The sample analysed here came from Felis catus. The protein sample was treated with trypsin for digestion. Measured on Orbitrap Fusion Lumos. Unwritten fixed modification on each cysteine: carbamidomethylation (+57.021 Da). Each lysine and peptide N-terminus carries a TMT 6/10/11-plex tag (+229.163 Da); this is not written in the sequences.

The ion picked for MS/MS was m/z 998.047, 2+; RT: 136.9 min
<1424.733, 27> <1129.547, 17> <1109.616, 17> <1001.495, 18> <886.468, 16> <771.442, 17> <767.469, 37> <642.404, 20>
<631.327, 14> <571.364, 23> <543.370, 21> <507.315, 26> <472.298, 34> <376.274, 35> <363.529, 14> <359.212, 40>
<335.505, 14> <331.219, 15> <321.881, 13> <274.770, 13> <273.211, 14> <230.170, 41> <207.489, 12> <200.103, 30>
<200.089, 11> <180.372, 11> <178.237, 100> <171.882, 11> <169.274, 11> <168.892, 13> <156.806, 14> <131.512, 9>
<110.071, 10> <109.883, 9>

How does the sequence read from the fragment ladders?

The precursor has m/z 998.047 and charge 2+, which gives a neutral mass of 1994.079 Da.

In the y series, reading runs from the C-terminus and begins at water plus a proton (19.018):
y1 376.274: +357.256 = K(+229.16)
y2 507.315: +131.041 = M
y4 767.469: +260.154 = tentatively F + L/I, order unknown
y? 1109.616: +342.147 = an unread stretch
y? 1424.733: +315.117 = tentatively E + W, order unknown
Between the last y ion and the whole peptide (MH+): 570.35 = an unread stretch

The b ladder begins at 1.007 (a proton) and is read from the N-terminus:
b1 359.212: +358.205 = E with the terminal +229.16
b2 472.298: +113.086 = L/I
b3 571.364: +99.066 = V
b4 642.404: +71.040 = A
b5 771.442: +129.038 = E
b6 886.468: +115.026 = D
b7 1001.495: +115.027 = D
b8 1129.547: +128.052 = Q

b 1129.547 plus y 767.469 differs from the neutral mass plus two protons by 99.08 = V

That gives ELVAEDDQV{260.154}MK; these steps do not settle the rest. Any L could be I.

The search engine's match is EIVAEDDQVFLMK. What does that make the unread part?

260.154: FL, 260.152 by calculation
The peptide's calculated mass is 1994.080 Da.

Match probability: 0.99
Peak labels:
intact tag 230.170
a1 331.219
b1 359.212
y1 376.274
b2 472.298
y2 507.315
a3 543.370
b3 571.364
b4 642.404
y4 767.469
b5 771.442
b6 886.468
b7 1001.495
y7 1109.616
b8 1129.547
y10 1424.733